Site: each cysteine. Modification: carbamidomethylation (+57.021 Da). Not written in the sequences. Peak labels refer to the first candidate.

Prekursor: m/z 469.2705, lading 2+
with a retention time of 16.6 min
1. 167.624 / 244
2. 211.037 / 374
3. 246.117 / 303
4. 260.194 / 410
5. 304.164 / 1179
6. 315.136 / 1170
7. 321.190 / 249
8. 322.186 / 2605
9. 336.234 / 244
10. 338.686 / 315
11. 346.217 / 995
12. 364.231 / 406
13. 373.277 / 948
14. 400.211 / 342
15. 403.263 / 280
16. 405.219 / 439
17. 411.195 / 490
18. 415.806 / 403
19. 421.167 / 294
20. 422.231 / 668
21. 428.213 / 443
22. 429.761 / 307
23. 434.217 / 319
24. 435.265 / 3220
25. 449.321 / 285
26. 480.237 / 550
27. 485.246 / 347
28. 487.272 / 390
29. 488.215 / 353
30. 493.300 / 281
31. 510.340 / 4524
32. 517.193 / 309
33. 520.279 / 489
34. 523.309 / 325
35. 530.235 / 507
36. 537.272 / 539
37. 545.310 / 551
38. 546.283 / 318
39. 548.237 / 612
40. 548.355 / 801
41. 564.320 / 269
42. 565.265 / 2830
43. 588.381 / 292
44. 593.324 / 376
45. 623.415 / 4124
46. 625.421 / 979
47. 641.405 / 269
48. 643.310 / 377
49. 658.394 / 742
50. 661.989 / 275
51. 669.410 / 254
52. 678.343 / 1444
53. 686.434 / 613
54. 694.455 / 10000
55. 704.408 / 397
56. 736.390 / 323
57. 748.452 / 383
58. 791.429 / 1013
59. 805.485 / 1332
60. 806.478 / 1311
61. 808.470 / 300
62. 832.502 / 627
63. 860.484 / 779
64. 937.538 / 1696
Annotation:
y2	260.19
int AIH	322.19
int IHI	364.23
y3	373.28
b4	428.21
int AIHI	435.27
y4-NH3	493.30
y4	510.34
a5	537.27
b5-NH3	548.24
b5	565.27
y5	623.42
b6	678.34
y6	694.46
b7	791.43
y7-NH3	805.49
p	937.54
Assignment: DQAIHILK
Estimated confidence: 0.99
Modifications: none; Molecular formula: C42H72N12O12; Calculated monoisotopic mass: 936.5393 Da; Species: Periconia digitata; Measured neutral mass: 936.526 Da

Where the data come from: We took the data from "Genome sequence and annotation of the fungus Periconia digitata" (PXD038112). Material from Periconia digitata was analysed. The sample: strain: Y3 (CNCM I-4278); material: mycelium. The proteins had been digested by trypsin. Instrument | timsTOF Pro.